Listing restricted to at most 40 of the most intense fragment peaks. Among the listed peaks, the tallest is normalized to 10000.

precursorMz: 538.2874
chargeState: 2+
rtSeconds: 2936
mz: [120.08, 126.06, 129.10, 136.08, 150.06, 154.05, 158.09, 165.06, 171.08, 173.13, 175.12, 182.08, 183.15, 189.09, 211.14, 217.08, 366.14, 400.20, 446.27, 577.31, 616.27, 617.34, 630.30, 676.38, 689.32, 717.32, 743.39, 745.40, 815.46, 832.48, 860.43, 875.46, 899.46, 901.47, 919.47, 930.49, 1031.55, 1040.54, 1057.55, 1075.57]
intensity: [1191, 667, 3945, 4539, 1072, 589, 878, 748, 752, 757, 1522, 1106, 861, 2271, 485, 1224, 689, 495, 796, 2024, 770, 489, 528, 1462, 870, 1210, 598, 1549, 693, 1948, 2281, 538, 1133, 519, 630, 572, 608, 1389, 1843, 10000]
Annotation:
| m/z | ion |
|---|---|
| 175.12 | y1 +R |
| 446.27 | y4 +LTG |
| 577.31 | y5 +M |
| 676.38 | y6 +V |
| 832.48 | y7 +R |
| 400.20 | b3 +QDR |
| 630.30 | b5 +VM |
| 743.39 | b6 +L |
| 901.47 | b8 +TG |
| 158.09 | y1-NH3 |
| 815.46 | y7-NH3 |
| 930.49 | y8-NH3 |
| 1075.57 | p |
Candidate: QDRVMLTGR (0.99)
Modifications: none | Monoisotopic mass: 1074.5604 Da | Precursor mass error: -0.2 ppm | Intensity explained: 39% | From protein: Protein yippee-like 5 (YPEL5, P62699) | Protein positions: 57-65 | Organism: Homo sapiens | Order not shown by the fragments: Q1-D2, T7-G8

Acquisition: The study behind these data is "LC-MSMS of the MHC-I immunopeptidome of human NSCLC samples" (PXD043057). Source organism: Homo sapiens. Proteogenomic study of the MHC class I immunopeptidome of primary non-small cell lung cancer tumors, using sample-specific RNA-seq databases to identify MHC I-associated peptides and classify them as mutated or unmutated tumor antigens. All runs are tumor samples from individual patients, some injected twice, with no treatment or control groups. The sample: material: lung tumor tissue; clinical group: non-small cell lung carcinoma; extract: MHC class I immunoprecipitation (W6/32), eluted peptides. These are peptides measured without any protease digest. Which instrument? orbitrap.